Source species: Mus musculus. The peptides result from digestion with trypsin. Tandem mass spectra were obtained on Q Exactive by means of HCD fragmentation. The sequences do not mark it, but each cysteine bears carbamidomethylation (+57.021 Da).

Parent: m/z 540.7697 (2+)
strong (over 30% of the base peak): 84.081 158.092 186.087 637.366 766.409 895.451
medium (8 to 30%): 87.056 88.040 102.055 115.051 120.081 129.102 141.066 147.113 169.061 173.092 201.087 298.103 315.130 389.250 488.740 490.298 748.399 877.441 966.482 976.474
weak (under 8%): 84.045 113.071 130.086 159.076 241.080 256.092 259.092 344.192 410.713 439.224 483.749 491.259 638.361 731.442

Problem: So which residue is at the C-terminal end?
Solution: Lysine [K].

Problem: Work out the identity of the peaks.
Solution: 147.113 -> y1, 389.250 -> y2, 490.298 -> y3, 637.366 -> y4, 766.409 -> y5, 895.451 -> y6, 966.482 -> y7, 483.749 -> y7++, 186.087 -> b2, 315.130 -> b3, 129.102 -> y1-H2O, 130.086 -> y1-NH3, 748.399 -> y5-H2O, 877.441 -> y6-H2O, 439.224 -> y6-H2O++, 169.061 -> b2-NH3, 298.103 -> b3-NH3, 87.056 -> a1, 158.092 -> a2, 173.092 -> internal AE-CO, 201.087 -> internal AE, 241.080 -> internal EE-H2O, 259.092 -> internal EE, 344.192 -> internal TK(gg), 491.259 -> internal FTK(gg), 84.045 -> imm E-H2O, 84.081 -> imm K-NH3, 102.055 -> imm E, 120.081 -> imm F

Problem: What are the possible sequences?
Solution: NAEEFTK(gg)K (almost certain)

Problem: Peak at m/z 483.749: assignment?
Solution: m/z 483.749 = y7++; the last 7 residues (AEEFTKK), charge 2+.

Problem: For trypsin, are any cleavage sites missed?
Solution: No, none.

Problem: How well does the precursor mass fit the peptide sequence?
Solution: The theoretical m/z is 540.7696, which gives an error of +0.1 ppm.